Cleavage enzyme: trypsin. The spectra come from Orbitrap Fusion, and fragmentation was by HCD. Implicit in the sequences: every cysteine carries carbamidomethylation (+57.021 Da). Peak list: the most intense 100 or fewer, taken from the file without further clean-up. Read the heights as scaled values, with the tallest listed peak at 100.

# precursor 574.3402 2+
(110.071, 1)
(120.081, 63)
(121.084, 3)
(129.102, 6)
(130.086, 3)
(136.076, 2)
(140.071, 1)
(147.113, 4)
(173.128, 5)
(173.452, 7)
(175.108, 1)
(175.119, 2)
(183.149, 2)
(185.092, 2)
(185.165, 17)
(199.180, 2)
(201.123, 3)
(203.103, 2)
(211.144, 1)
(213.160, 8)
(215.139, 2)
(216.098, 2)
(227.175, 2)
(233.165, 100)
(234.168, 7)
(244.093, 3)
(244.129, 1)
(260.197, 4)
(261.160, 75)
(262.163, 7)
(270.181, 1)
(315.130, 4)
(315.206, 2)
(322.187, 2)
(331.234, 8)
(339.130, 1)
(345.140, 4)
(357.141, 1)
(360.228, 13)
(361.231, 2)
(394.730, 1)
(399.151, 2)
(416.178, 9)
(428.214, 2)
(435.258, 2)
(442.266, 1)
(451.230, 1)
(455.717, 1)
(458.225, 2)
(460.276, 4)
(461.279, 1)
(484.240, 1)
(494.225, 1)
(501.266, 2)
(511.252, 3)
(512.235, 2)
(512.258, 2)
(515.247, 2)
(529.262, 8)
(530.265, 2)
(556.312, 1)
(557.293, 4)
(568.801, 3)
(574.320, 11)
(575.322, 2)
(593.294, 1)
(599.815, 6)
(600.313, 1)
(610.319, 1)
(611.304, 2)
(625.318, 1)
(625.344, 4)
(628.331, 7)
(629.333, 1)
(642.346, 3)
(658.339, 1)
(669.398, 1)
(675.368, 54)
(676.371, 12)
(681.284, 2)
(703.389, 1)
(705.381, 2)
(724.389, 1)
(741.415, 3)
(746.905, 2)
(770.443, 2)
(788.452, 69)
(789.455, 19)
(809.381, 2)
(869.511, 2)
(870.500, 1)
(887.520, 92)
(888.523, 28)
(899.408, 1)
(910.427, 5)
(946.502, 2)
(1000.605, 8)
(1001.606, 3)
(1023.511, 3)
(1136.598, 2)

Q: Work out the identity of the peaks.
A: 147.113 = y1 +K; 260.197 = y2 +L; 331.234 = y3 +A; 460.276 = y4 +E; 675.368 = y6 +TN; 788.452 = y7 +I; 394.730 = y7++; 887.520 = y8 +V; 1000.605 = y9 +L; 261.160 = b2 +FL; 360.228 = b3 +V; 129.102 = y1-H2O; 130.086 = y1-NH3; 442.266 = y4-H2O; 556.312 = y5-H2O; 557.293 = y5-NH3; 658.339 = y6-NH3; 770.443 = y7-H2O; 869.511 = y8-H2O; 870.500 = y8-NH3; 435.258 = y8-H2O++; 233.165 = a2; 185.165 = internal-LV-CO; 213.160 = internal-LV; 215.139 = internal-IT; 216.098 = internal-TN; 244.093 = internal-NE; 315.130 = internal-NEA; 345.140 = internal-TNE; 416.178 = internal-TNEA; 428.214 = internal-NEAL; 458.225 = internal-ITNE; 120.081 = imm. F; 121.084 = imm. F iso1; 234.168 = a2 iso1; 262.163 = b2 iso1; 361.231 = b3 iso1; 461.279 = y4 iso1; 676.371 = y6 iso1; 789.455 = y7 iso1; 888.523 = y8 iso1; 1001.606 = y9 iso1

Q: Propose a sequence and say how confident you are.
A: FLVITNEALK (confidence 99%)

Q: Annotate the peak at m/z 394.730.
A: You are looking at y7++ at m/z 394.730, which corresponds to the last 7 residues (ITNEALK), charge 2+.